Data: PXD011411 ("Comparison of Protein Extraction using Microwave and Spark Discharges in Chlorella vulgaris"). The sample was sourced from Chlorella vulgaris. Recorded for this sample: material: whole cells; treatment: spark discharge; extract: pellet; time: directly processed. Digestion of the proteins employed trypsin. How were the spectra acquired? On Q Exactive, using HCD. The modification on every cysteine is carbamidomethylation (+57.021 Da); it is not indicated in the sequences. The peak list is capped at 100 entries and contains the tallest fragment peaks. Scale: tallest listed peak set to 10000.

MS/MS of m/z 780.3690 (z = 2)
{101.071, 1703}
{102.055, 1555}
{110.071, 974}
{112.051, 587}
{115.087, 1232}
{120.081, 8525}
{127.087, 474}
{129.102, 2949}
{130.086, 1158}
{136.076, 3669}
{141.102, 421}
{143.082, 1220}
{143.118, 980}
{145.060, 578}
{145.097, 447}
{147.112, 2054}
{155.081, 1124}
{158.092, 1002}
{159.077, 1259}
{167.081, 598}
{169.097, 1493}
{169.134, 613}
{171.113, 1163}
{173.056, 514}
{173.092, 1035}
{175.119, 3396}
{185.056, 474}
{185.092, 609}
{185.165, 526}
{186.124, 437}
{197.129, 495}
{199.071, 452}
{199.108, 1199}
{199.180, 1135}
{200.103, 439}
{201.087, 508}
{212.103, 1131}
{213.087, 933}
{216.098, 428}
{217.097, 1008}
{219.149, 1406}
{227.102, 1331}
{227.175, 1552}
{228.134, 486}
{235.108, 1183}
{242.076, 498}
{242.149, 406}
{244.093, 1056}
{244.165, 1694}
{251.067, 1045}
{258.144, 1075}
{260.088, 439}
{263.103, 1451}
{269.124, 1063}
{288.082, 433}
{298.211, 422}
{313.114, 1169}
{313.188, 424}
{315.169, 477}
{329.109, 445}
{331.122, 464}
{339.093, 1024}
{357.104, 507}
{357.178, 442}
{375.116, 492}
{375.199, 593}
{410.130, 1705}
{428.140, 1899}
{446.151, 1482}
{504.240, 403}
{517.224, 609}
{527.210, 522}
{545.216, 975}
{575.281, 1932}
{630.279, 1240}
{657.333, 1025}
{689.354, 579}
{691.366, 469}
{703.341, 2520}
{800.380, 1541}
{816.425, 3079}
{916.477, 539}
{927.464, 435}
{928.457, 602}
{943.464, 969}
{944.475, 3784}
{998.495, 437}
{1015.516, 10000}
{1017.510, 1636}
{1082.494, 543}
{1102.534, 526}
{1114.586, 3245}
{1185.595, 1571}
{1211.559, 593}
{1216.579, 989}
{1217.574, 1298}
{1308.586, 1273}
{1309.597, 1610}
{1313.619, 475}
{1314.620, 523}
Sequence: DN(+0.98)GSAVAQLQAEAER - 0.98
Precursor mass error: +0.7 ppm | Share of listed intensity explained: 36% | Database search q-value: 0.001 | Organism: Chlorella vulgaris | Precursor neutral mass: 1558.723 Da
Ion assignments:
y9: 1015.516
y8: 944.475
y1: 175.119
y10: 1114.586
y7: 816.425
y6: 703.341
y5: 575.281
b5-H2O: 428.140
imm. Q: 101.071
imm. E: 102.055
b5: 446.151
SAV internal: 258.144
y1-NH3: 158.092
b6: 545.216
a6: 517.224
y3: 375.199
b6-H2O: 527.210
b4-H2O: 357.104
b4: 375.116
GSAV internal: 315.169
N(+0.98)GSA internal: 331.122
a3: 260.088
y9-NH3: 998.495
y8-NH3: 927.464
b3: 288.082
GSA internal: 216.098
AQL internal: 313.188
AVA internal: 242.149
y4: 504.240